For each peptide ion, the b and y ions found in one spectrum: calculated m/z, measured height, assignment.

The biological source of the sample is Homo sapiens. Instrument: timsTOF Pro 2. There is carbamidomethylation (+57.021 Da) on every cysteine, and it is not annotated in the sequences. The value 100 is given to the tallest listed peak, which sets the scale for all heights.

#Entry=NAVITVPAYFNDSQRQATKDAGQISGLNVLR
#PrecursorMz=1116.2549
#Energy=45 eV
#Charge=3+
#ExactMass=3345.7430
#Peak m/z  norm. int.  assignment
285.156  62  b3
398.240  16  b4
598.356  37  b6
1110.556  100  b20^2+
1375.204  79  y25^2+
1531.805  15  y28^2+
1581.339  96  y29^2+
$$$$

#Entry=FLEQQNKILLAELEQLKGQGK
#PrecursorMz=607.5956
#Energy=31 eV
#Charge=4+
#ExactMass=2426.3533
#Peak m/z  norm. int.  assignment
204.134  100  y2
261.160  32  b2
389.214  99  y4
444.732  31  b7^2+
500.793  49  y9^2+
517.309  69  y5
557.816  81  b9^2+
565.314  93  y10^2+
600.833  54  y11^2+
630.393  41  y6
646.320  53  b5
657.375  56  y12^2+
714.398  12  b12^2+
758.452  41  y7
834.506  28  y15^2+
887.495  41  y8
1000.579  78  y9
1001.541  14  b8
1313.742  12  y12
$$$$

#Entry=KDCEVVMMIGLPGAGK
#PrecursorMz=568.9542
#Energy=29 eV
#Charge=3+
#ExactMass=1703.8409
#Peak m/z  norm. int.  assignment
332.193  28  y4
429.246  100  y5
533.202  41  b4
542.330  16  y6
599.351  78  y7
632.271  47  b5
687.335  20  b12^2+
712.435  45  y8
731.339  60  b6
731.367  34  y14^2+
843.476  28  y9
862.380  32  b7
974.516  9  y10
993.420  19  b8
$$$$

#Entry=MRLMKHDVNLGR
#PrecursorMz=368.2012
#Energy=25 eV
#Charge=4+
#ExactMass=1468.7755
#Peak m/z  norm. int.  assignment
232.140  78  y2
288.149  100  b2
345.224  48  y3
401.233  16  b3
456.731  36  b7^2+
459.267  85  y4
532.273  62  b4
660.368  40  b5
$$$$

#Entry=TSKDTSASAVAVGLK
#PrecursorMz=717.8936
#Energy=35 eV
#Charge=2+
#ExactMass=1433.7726
#Peak m/z  norm. int.  assignment
317.182  22  b3
317.218  58  y3
416.287  44  y4
432.209  36  b4
487.324  19  y5
533.257  17  b5
586.392  78  y6
620.289  58  b6
657.429  69  y7
744.461  17  y8
815.499  17  y9
902.531  100  y10
1003.578  19  y11
1118.569  97  b12
1118.605  64  y12
1175.590  78  b13
1333.732  19  y14
$$$$

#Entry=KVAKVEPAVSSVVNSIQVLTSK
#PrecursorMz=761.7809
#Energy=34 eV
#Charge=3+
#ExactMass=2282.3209
#Peak m/z  norm. int.  assignment
335.193  77  y3
448.277  39  y4
461.790  97  b9^2+
526.371  79  b5
544.819  54  y10^2+
548.822  67  b11^2+
594.353  16  y11^2+
598.356  44  b12^2+
647.890  69  b13^2+
655.414  18  b6
675.404  54  y6
704.912  100  b14^2+
788.488  20  y7
823.504  97  b8
875.520  16  y8
918.533  75  b18^2+
989.563  62  y9
1009.604  62  b10
1088.631  21  y10
1096.636  18  b11
1187.699  16  y11
1195.704  57  b12
1274.731  46  y12
1361.763  64  y13
$$$$

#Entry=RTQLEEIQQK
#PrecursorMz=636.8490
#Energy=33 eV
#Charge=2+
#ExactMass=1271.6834
#Peak m/z  norm. int.  assignment
386.215  38  b3
499.299  83  b4
628.341  52  b5
757.384  100  b6
774.399  93  y6
887.483  42  y7
998.527  35  b8
1015.542  35  y8
$$$$

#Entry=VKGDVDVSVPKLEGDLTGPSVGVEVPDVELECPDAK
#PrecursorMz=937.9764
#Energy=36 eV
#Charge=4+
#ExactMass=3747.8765
#Peak m/z  norm. int.  assignment
450.245  25  b9^2+
562.819  40  b11^2+
636.792  100  y11^2+
683.882  49  b13^2+
686.327  13  y12^2+
719.303  21  y6
826.449  10  b16^2+
832.387  37  y7
899.483  11  b9
1075.571  39  b22^2+
1125.105  47  b23^2+
1239.160  18  b25^2+
1272.578  48  y11
1371.646  37  y12
1394.734  27  b28^2+
1656.779  20  y15
$$$$

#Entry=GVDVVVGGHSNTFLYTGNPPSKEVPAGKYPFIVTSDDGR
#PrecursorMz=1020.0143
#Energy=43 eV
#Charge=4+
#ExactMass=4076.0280
#Peak m/z  norm. int.  assignment
272.124  54  b3
371.193  55  b4
470.261  100  b5
553.777  63  y10^2+
561.781  39  b12^2+
626.351  39  b7
635.309  90  y11^2+
635.315  58  b13^2+
650.274  69  y6
691.857  43  b14^2+
699.357  37  y12^2+
749.342  79  y7
773.388  39  b15^2+
862.427  70  y8
1021.506  78  b11
1082.058  85  y20^2+
1106.548  60  y10
1130.584  18  y21^2+
1187.605  21  y22^2+
1228.116  37  b24^2+
1266.640  15  y24^2+
1269.611  22  y11
1382.706  19  b14
1404.714  16  y26^2+
1486.251  33  b29^2+
$$$$